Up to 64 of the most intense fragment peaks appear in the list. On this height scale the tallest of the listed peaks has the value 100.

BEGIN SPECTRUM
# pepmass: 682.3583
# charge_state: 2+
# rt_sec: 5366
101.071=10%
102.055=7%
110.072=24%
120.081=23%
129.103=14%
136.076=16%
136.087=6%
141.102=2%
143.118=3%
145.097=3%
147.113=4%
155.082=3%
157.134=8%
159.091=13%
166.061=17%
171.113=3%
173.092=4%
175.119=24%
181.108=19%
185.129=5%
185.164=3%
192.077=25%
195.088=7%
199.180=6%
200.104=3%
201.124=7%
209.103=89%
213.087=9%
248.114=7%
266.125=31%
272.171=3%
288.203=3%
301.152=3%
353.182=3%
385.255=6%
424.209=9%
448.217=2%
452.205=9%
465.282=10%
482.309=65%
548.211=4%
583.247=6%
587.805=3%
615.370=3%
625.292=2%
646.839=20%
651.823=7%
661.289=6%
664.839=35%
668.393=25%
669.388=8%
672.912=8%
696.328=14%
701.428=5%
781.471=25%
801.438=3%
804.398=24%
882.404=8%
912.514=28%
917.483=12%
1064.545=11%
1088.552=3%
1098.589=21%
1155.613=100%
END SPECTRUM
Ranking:
  AHGWMLWPPIR: 0.65
  AHGWMIWPPIR: 0.35
The sequence fits with Ile and with Leu.
Peak identities for the leading candidate:
- 110.072: imm H
- 159.091: imm W
- 175.119: y1
- 181.108: a2
- 195.088: internal-HG
- 209.103: b2
- 248.114: b3-H2O
- 266.125: b3
- 288.203: y2
- 385.255: y3
- 424.209: a4
- 452.205: b4
- 465.282: y4-NH3
- 482.309: y4
- 583.247: b5
- 646.839: y10++
- 668.393: y5
- 696.328: b6
- 781.471: y6
- 882.404: b7
- 912.514: y7
- 1098.589: y8
- 1155.613: y9

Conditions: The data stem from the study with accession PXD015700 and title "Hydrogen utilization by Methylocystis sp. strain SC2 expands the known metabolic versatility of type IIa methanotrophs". The sample under study is from Methylocystis hydrogenophila. Sample details: strain: SC2; material: cells. The protease used was trypsin. Data were collected on Q Exactive.